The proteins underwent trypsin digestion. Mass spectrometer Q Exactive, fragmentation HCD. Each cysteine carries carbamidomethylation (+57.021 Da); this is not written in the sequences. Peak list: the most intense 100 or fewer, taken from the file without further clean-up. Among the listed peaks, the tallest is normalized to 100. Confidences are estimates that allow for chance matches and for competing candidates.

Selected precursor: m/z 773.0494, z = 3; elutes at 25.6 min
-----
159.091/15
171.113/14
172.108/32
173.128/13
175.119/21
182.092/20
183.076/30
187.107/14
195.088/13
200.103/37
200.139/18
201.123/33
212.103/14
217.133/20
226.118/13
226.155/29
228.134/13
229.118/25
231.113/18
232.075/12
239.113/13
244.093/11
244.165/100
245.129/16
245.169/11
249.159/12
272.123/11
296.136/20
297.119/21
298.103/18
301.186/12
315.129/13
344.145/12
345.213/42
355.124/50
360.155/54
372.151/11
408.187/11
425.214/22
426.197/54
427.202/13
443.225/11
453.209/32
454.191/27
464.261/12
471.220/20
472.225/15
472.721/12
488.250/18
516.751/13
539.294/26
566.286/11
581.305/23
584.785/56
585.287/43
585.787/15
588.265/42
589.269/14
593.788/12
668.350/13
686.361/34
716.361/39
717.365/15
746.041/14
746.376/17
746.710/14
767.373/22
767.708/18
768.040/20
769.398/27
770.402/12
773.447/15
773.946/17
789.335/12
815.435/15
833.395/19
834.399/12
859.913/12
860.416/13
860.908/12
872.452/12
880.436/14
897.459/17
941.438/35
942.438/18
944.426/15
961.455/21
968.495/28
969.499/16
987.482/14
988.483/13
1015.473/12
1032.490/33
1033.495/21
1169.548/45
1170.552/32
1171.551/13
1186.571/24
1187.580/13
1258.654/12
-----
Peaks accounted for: 244.165: y2, 345.213: y3, 539.294: y5, 686.361: y6, 833.395: y7, 961.455: y8, 1032.490: y9, 516.751: y9++, 566.286: y10++, 859.913: y15++, 200.103: b2, 315.129: b3, 372.151: b4, 471.220: b5, 1186.571: b11, 593.788: b11++, 226.155: y2-H2O, 464.261: y4-H2O, 668.350: y6-H2O, 769.398: y7-CH4SO, 897.459: y8-CH4SO, 944.426: y8-NH3, 472.721: y8-NH3++, 968.495: y9-CH4SO, 1015.473: y9-NH3, 182.092: b2-H2O, 183.076: b2-NH3, 297.119: b3-H2O, 298.103: b3-NH3, 355.124: b4-NH3, 453.209: b5-H2O, 454.191: b5-NH3, 581.305: b6-H2O, 941.438: b9-NH3, 1169.548: b11-NH3, 584.785: b11-H2O++, 172.108: a2, 443.225: a5, 767.373: parent-NH3+++, 171.113: internal VA, 195.088: internal GH, 201.123: internal DL-CO, 217.133: internal PF-CO, 229.118: internal DL, 239.113: internal HT, 244.093: internal ADG, 245.129: internal PF, 272.123: internal DGV, 296.136: internal GHT, 344.145: internal DLD, 360.155: internal PFD, 488.250: internal KPFD, 588.265: internal PFDLD, 245.169: y2 iso1, 585.287: b11-H2O++ iso1, 585.787: b11-H2O++ iso2, 589.269: internal PFDLD iso1, 767.708: parent-NH3+++ iso1, 768.040: parent-NH3+++ iso2, 770.402: y7-CH4SO iso1, 834.399: y7 iso1, 860.416: y15++ iso1, 942.438: b9-NH3 iso1, 969.499: y9-CH4SO iso1, 1033.495: y9 iso1, 1170.552: b11-NH3 iso1, 1171.551: b11-NH3 iso2, 1187.580: b11 iso1
Ranking:
#1 QADGVKPFDLDVAQM(+15.99)FGHTPK	99%
PTMs: oxidation on M15; Molecular formula: C103H157N27O32S; Monoisotopic mass: 2316.1209 Da; Precursor mass error: +2.4 ppm; Cleavages seen: 13 of 20; Neutral mass: 2316.126 Da